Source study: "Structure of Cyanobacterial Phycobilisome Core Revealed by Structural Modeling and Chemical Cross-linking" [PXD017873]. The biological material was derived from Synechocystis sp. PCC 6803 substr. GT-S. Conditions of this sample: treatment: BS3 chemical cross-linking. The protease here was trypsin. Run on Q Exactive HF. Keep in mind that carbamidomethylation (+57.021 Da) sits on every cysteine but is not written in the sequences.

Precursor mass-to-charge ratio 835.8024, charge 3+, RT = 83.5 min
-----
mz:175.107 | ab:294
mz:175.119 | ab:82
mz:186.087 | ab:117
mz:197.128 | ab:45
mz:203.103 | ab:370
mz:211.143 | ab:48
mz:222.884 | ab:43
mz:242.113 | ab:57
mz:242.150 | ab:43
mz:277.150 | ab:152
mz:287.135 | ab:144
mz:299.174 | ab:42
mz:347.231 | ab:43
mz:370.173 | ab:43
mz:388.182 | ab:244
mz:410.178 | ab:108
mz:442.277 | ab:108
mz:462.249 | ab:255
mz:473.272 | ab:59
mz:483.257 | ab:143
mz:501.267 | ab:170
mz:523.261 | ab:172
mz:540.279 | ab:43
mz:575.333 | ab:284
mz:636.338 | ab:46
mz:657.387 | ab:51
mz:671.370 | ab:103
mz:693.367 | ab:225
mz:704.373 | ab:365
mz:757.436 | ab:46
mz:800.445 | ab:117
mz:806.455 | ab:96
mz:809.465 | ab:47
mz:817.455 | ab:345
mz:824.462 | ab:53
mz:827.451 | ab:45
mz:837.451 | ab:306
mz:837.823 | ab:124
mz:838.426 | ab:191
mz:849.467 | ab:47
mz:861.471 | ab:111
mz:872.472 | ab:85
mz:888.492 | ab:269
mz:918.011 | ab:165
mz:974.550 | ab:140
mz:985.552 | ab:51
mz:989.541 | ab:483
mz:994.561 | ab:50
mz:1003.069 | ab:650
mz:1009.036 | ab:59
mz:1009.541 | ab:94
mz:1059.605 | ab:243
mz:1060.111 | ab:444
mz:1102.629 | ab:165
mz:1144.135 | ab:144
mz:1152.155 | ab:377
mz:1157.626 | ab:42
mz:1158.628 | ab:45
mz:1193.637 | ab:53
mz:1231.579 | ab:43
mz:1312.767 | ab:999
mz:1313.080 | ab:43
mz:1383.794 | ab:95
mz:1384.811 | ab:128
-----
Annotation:
m/z 175.12: y1
m/z 462.25: y4
m/z 575.33: y5
m/z 704.37: y6
m/z 817.46: y7
m/z 888.49: y8
m/z 989.54: y9
m/z 1102.63: y10
m/z 1312.77: y12
m/z 1383.79: y13
m/z 861.47: y16²⁺
m/z 918.01: y17²⁺
m/z 974.55: y18²⁺
m/z 1003.07: y19²⁺
m/z 1059.61: y20²⁺
m/z 1152.16: y22²⁺
m/z 203.10: b2
m/z 388.18: b4
m/z 501.27: b5
m/z 671.37: b7
m/z 1193.64: b12
m/z 800.45: y7-NH3
m/z 994.56: y19-NH3²⁺
m/z 242.11: b3-H2O
m/z 370.17: b4-H2O
m/z 483.26: b5-H2O
m/z 540.28: b6-H2O
m/z 1157.63: b23-NH3²⁺
m/z 175.11: a2
m/z 473.27: a5
m/z 186.09: GQ internal
m/z 211.14: PL internal
m/z 242.15: QL internal
m/z 287.14: TGQ internal
m/z 410.18: SNHA internal
m/z 1060.11: y20²⁺ 13C
Best candidate: TTGQLGILSNHAPLLTALEIGVMR - 0.99
Chemical formula: C110H189N31O33S | Intensity explained: 75% | Backbone bonds with an ion: 16 of 23 | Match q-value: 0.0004 | Protein: ATP synthase epsilon chain (atpC, P26533) | Protein's organism: Synechocystis sp. | Precursor neutral mass: 2504.385 Da | Termini: one end was not made by the enzyme | Residues the ladder does not order: G3-Q4, S9-H11, P13-L14, G21-M23